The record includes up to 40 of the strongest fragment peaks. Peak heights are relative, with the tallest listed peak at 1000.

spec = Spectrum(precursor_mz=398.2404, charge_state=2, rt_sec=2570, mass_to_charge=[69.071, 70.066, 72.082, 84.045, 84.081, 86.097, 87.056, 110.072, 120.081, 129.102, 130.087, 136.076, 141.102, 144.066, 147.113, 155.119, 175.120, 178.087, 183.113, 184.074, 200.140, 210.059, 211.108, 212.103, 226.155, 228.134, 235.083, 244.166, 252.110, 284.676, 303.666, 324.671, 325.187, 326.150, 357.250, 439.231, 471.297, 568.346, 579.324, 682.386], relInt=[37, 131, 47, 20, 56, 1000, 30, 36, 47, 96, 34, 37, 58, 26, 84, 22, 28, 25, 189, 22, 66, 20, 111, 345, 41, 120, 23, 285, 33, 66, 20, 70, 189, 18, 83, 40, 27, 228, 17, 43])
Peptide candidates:
- INPNLPK (0.99)
Modifications: none
Molecular formula: C36H62N10O10
Calculated monoisotopic mass: 794.4650 Da
Precursor error: +1.5 ppm
Cleavages seen: 6 of 6
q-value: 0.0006
Taxon: Caenorhabditis elegans
Measured neutral mass: 794.466 Da
Marked peaks: y1 = 147.113, y2 = 244.166, y3 = 357.250, y4 = 471.297, y5 = 568.346, y5++ = 284.676, y6 = 682.386, b2 = 228.134, b3 = 325.187, b4 = 439.231, y1-H2O = 129.102, y1-NH3 = 130.087, y2-H2O = 226.155, b2-NH3 = 211.108, a2 = 200.140, int NP = 212.103, imm P = 70.066, imm K-NH3 = 84.081, imm L/I = 86.097, imm N = 87.056

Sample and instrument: The study's record names Caenorhabditis elegans and Homo sapiens. Protease used: trypsin. Instrument and fragmentation method: Q Exactive HF, HCD.